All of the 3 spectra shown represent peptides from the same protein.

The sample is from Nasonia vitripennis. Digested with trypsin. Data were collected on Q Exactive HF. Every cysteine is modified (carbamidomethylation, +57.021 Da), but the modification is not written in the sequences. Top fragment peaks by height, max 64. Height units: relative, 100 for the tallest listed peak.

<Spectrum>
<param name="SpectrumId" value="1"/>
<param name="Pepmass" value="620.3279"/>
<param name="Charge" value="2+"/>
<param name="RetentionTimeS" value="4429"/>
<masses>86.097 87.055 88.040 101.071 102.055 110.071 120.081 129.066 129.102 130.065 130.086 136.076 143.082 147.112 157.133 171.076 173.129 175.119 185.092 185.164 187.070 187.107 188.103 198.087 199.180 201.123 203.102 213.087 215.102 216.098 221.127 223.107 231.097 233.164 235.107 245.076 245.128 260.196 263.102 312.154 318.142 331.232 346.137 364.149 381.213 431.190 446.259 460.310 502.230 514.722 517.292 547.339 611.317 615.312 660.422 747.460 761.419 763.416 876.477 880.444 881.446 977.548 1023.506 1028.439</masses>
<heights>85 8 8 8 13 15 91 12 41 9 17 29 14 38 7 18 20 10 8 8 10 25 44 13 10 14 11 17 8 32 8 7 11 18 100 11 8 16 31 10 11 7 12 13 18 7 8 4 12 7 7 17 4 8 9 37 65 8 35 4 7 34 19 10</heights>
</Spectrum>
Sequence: DFTESISTVIK
Estimated probability: 99%
Other possibilities: none in contention
Assigned peaks:
ion	m/z
immonium L/I	86.097
a1	88.040
immonium E	102.055
immonium F	120.081
y1-H2O	129.102
y1-NH3	130.086
y1	147.112
SI-CO internal	173.129
SI internal	201.123
TE-CO internal	203.102
TE-H2O internal	213.087
TE internal	231.097
a2	235.107
y2	260.196
b2	263.102
b3-H2O	346.137
b3	364.149
y4	460.310
y5	547.339
precursor-H2O++	611.317
y6	660.422
y7	747.460
y9	977.548

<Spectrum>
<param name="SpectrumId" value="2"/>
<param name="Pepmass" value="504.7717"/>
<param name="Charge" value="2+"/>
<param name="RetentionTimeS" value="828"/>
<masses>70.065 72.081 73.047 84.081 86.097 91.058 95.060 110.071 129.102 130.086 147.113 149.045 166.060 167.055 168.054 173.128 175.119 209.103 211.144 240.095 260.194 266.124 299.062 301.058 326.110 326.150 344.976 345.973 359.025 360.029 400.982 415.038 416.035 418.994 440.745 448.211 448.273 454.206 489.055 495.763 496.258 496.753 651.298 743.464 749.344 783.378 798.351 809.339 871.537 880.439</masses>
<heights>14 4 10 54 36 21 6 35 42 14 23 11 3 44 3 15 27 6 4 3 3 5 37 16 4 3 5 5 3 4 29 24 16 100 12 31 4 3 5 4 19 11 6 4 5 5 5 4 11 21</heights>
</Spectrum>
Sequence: KPGYDSTIK
Estimated probability: 99%
Other possibilities: none in contention
Assigned peaks:
ion	m/z
immonium P	70.065
immonium K-NH3	84.081
immonium L/I	86.097
y1-H2O	129.102
y1-NH3	130.086
y1	147.113
y2	260.194
y4	448.273
precursor-H2O++	495.763
precursor-NH3++	496.258
b7	749.344
y7	783.378
y8	880.439

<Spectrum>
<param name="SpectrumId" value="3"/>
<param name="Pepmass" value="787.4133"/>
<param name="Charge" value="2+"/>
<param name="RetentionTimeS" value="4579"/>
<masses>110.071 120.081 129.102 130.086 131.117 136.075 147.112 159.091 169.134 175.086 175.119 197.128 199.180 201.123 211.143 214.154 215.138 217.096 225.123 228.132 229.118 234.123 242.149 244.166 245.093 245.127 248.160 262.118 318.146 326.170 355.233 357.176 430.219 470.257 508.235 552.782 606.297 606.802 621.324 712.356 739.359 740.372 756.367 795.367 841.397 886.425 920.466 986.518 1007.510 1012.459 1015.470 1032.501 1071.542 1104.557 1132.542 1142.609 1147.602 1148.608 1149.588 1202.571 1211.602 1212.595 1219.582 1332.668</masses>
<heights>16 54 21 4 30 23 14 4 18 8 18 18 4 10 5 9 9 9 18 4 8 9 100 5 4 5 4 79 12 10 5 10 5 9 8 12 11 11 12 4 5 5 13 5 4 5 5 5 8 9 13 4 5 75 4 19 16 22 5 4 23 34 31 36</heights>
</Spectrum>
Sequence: LQIDPSGEIIEMTK
Estimated probability: 99%
Other possibilities: none in contention
Assigned peaks:
ion	m/z
y1-H2O	129.102
y1-NH3	130.086
y1	147.112
a2	214.154
b2-NH3	225.123
b2	242.149
y2	248.160
IDP internal	326.170
b3	355.233
QID internal	357.176
b4	470.257
y10++	552.782
y5	621.324
y8	920.466
y9	1007.510
y10	1104.557
y11	1219.582
y12	1332.668

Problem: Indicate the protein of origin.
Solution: Uncharacterized protein (100118825, A0A7M7G2V3).

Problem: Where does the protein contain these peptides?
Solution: DFTESISTVIK (110-120), KPGYDSTIK (121-129), LQIDPSGEIIEMTK (253-266).

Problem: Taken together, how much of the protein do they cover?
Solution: 9%, that is 34 of 370 residues.